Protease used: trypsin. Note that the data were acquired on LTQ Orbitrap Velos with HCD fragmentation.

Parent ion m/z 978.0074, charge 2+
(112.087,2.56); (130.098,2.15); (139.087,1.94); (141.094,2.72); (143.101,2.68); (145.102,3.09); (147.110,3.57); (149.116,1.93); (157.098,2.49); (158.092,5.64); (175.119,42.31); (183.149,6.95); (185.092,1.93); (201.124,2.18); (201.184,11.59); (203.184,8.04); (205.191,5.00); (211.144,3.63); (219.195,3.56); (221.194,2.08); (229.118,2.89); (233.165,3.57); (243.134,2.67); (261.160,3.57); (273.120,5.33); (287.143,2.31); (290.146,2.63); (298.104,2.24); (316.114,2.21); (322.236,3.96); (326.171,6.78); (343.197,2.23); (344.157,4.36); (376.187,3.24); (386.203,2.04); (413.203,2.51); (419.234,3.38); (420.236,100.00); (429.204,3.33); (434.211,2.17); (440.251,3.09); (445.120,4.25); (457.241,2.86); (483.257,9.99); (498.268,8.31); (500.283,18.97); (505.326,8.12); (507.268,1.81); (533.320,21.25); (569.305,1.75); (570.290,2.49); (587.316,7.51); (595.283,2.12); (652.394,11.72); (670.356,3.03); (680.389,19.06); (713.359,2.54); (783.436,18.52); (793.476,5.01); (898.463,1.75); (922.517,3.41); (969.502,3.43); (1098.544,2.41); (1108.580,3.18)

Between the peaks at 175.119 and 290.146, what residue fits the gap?
The gap is 115.027, which matches aspartate (D), residue mass 115.027.

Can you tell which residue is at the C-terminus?
R, that is, arginine.

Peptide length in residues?
Residue count: 14.

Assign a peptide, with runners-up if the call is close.
1. (itraq8)-DLFIEADLM(ox)SPLDR	confident, 99%

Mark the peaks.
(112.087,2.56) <Imm-R-NH3>; (130.098,2.15) <unknown>; (139.087,1.94) <unknown>; (141.094,2.72) <unknown>; (143.101,2.68) <unknown>; (145.102,3.09) <unknown>; (147.110,3.57) <unknown>; (149.116,1.93) <unknown>; (157.098,2.49) <int(SP-CO)>; (158.092,5.64) <y1-NH3>; (175.119,42.31) <y1>; (183.149,6.95) <int(PL-CO)>; (185.092,1.93) <int(SP)>; (201.124,2.18) <int(DL-CO)>; (201.184,11.59) <unknown>; (203.184,8.04) <unknown>; (205.191,5.00) <unknown>; (211.144,3.63) <int(PL)>; (219.195,3.56) <unknown>; (221.194,2.08) <unknown>; (229.118,2.89) <int(DL)>; (233.165,3.57) <int(LF-CO)>; (243.134,2.67) <int(IE)>; (261.160,3.57) <int(LF)>; (273.120,5.33) <y2-NH3>; (287.143,2.31) <unknown>; (290.146,2.63) <y2>; (298.104,2.24) <int(EAD-H2O)>; (316.114,2.21) <int(EAD)>; (322.236,3.96) <unknown>; (326.171,6.78) <int(PLD)>; (343.197,2.23) <unknown>; (344.157,4.36) <unknown>; (376.187,3.24) <unknown>; (386.203,2.04) <y3-NH3>; (413.203,2.51) <int(SPLD)>; (419.234,3.38) <unknown>; (420.236,100.00) <b1>; (429.204,3.33) <int(IEAD)>; (434.211,2.17) <unknown>; (440.251,3.09) <unknown>; (445.120,4.25) <unknown>; (457.241,2.86) <unknown>; (483.257,9.99) <y4-NH3>; (498.268,8.31) <unknown>; (500.283,18.97) <y4>; (505.326,8.12) <a2>; (507.268,1.81) <unknown>; (533.320,21.25) <b2>; (569.305,1.75) <y5-H2O>; (570.290,2.49) <y5-NH3>; (587.316,7.51) <y5>; (595.283,2.12) <unknown>; (652.394,11.72) <a3>; (670.356,3.03) <y6-CH4SO>; (680.389,19.06) <b3>; (713.359,2.54) <unknown>; (783.436,18.52) <y7-CH4SO>; (793.476,5.01) <b4>; (898.463,1.75) <y8-CH4SO>; (922.517,3.41) <b5>; (969.502,3.43) <precursor-NH3++>; (1098.544,2.41) <y10-CH4SO>; (1108.580,3.18) <b7>

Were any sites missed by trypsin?
There are none.

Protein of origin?
Vacuolar protein sorting-associated protein 33B (Vps33b, Q63616, Rattus norvegicus), residues 38 to 51.